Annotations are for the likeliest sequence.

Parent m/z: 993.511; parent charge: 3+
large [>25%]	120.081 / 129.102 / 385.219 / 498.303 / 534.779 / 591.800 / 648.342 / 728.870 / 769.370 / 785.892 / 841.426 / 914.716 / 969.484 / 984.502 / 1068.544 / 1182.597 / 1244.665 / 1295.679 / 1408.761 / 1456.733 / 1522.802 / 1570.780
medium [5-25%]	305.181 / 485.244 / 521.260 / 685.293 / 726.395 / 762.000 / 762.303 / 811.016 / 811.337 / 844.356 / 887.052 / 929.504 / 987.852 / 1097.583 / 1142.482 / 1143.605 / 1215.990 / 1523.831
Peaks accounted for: 305.18 (y3 +TGK); 521.26 (y5 +SE); 769.37 (y7 +FT); 984.50 (y9 +SK); 1097.58 (y10 +L); 1244.67 (y11 +F); 1456.73 (y13 +PD); 728.87 (y13++); 1570.78 (y14 +N); 785.89 (y14++); 385.22 (b3 +RLD); 498.30 (b4 +I); 726.40 (b6 +PM); 841.43 (b7 +D); 969.48 (b8 +Q); 485.24 (b8++); 1068.54 (b9 +V); 534.78 (b9++); 1182.60 (b10 +N); 591.80 (b10++); 1295.68 (b11 +L); 648.34 (b11++); 1408.76 (b12 +L); 1522.80 (b13 +N); 129.10 (y1-H2O); 685.29 (internal-PMDQVN); 120.08 (imm(F))
Best match: RLDIPMDQVNLLNPDFLSKFTSETGK [0.99]
Modified residues: none
Chemical formula: C132H212N34O42S
Intensity explained: 81%
Cleavages seen: 16 of 25
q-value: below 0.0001
Source protein: Small ribosomal subunit protein bS18 (Amuc_0094, B2ULP5)
Observed mass: 2977.511 Da
Order not fixed by the main ion series: R1-D3, P5-M6, P14-D15, S18-K19, F20-T21, S22-E23, T24-K26

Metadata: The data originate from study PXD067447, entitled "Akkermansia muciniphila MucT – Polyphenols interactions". Species sampled: Akkermansia muciniphila ATCC BAA-835. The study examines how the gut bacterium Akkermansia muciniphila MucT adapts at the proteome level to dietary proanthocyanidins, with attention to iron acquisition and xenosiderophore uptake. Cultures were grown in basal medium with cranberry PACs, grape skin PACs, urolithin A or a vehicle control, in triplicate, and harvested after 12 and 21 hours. Recorded for this sample: strain: MucT (ATCC BAA-835); material: cells; medium: basal medium; treatment: vehicle control; time: 21 h. The digesting enzyme was trypsin. Instrument: Orbitrap Exploris 480 (fragmentation by HCD).